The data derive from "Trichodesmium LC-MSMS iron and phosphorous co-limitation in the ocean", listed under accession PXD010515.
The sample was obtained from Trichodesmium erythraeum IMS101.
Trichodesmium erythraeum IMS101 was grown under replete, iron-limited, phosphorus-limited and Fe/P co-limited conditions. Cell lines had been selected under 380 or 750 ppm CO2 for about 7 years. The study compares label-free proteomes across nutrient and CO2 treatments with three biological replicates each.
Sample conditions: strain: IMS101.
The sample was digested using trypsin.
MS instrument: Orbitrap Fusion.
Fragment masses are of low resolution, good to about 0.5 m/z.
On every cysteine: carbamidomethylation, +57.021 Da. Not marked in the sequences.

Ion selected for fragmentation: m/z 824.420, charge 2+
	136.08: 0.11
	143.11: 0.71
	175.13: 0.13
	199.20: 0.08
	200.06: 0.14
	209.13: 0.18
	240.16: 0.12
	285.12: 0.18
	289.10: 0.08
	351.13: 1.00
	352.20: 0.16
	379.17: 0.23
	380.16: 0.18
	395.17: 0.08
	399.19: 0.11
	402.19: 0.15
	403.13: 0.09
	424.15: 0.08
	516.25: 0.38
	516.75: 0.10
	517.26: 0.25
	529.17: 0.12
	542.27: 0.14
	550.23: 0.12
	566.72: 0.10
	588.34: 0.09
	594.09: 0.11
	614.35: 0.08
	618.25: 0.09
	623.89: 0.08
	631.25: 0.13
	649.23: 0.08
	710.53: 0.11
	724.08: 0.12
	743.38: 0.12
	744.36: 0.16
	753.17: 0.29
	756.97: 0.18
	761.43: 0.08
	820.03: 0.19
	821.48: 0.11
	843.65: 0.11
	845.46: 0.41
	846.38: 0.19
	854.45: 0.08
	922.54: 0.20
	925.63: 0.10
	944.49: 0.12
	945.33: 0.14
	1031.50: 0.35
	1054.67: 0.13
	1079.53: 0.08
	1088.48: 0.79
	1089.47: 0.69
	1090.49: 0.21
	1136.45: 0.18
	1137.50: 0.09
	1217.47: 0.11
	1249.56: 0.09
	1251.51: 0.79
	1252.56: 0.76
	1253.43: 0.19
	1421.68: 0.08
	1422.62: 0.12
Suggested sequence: EPGIYGSVTLDNINR
Estimated probability: 99%
Chemical formula: C71H114N20O25; Monoisotopic mass: 1646.8264 Da; Share of listed intensity explained: 46%; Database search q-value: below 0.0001; Protein match: 3-dehydroquinate dehydratase (aroQ, Q111G7); Protein positions: 21-35; Precursor neutral mass: 1646.825 Da
Peak labels: {"136.08": "Y immonium", "175.13": "y1", "199.20": "a2", "209.13": "b2-H2O", "289.10": "y2", "379.17": "b4-H2O", "402.19": "y3", "516.25": "y4", "542.27": "b5-H2O", "631.25": "y5", "744.36": "y6", "845.46": "y7", "846.38": "y7 13C", "944.49": "y8", "1031.50": "y9", "1088.48": "y10", "1089.47": "y10 13C", "1251.51": "y11", "1252.56": "y11 13C", "1421.68": "y13"}